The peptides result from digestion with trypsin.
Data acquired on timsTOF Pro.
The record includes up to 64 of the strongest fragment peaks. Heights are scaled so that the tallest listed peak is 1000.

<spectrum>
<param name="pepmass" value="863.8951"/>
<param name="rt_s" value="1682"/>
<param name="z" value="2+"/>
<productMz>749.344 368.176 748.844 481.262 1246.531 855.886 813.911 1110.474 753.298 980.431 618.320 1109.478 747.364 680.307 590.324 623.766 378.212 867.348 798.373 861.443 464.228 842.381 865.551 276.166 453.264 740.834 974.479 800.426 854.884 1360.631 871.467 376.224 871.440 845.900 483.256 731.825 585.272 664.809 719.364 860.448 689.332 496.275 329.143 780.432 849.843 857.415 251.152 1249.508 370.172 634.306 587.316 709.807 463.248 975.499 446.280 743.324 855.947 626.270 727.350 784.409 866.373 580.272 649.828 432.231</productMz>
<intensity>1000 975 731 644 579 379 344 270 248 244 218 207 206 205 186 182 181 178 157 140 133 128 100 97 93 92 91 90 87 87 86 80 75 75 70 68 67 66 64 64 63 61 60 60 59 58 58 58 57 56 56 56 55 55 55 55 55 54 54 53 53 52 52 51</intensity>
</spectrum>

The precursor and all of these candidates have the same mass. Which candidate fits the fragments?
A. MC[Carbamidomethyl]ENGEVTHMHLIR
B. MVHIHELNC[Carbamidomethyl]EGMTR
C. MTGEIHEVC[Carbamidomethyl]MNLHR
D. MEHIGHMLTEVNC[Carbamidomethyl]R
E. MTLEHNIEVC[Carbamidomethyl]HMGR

Answer: B

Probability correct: 0.99
Fragment matches: [(251.152, "int HI"), (276.166, "y_2+"), (368.176, "b_3+"), (453.264, "a_4+"), (463.248, "b_4-H2O+"), (464.228, "y_4+"), (481.262, "b_4+"), (590.324, "a_5+"), (618.320, "b_5+"), (623.766, "y_10++"), (680.307, "y_11++"), (719.364, "a_6+"), (747.364, "b_6+"), (748.844, "y_12++"), (749.344, "y_12++ M+1"), (753.298, "y_6+"), (798.373, "y_13++"), (854.884, "parent-H2O++"), (860.448, "b_7+"), (867.348, "y_7+"), (974.479, "b_8+"), (980.431, "y_8+"), (1109.478, "y_9+"), (1110.474, "y_9+ M+1"), (1246.531, "y_10+")]